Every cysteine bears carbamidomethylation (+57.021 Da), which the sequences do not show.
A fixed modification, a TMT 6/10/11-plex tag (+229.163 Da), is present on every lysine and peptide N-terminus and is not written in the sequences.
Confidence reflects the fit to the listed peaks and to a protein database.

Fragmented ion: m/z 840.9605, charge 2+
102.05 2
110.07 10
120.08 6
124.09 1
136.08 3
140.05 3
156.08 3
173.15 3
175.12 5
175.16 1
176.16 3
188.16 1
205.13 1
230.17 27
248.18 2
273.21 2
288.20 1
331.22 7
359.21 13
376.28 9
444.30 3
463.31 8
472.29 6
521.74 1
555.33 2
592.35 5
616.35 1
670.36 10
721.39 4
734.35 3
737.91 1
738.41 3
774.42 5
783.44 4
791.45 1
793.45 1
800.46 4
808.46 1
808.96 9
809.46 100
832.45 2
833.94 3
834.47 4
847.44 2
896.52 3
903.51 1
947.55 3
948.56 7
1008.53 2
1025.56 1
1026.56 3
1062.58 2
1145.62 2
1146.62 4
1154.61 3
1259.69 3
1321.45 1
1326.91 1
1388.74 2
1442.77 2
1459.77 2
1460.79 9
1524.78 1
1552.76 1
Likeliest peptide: ELM(+15.99)DILEESK 99%
Modified residues: oxidation on M3
Molecular formula: C67[13C]8H127N13[15N]2O25S
Theoretical neutral mass: 1679.9057 Da
Precursor mass error: +0.4 ppm
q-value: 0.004
Protein match: RNA helicase (NEMVEDRAFT_v1g235676, A7SM49)
Location: 563-572
Neutral mass: 1679.906 Da
Peak labels: 102.05 = immonium E; 230.17 = intact tag; 331.22 = a1; 359.21 = b1; 376.28 = y1; 444.30 = a2; 463.31 = y2; 472.29 = b2; 555.33 = b3-CH4SO; 592.35 = y3; 670.36 = b4-CH4SO; 721.39 = y4; 734.35 = b4; 783.44 = b5-CH4SO; 808.96 = prec-CH4SO 2+; 834.47 = y5; 847.44 = b5; 896.52 = b6-CH4SO; 947.55 = y6; 1025.56 = b7-CH4SO; 1062.58 = y7; 1145.62 = y8-CH4SO; 1154.61 = b8-CH4SO

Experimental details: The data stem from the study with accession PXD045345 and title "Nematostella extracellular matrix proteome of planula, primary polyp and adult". The origin of the sample is Nematostella vectensis. Conditions of this sample: material: decellularized mesoglea (extracellular matrix). Peptides were generated by digestion with trypsin. Which instrument? Q Exactive.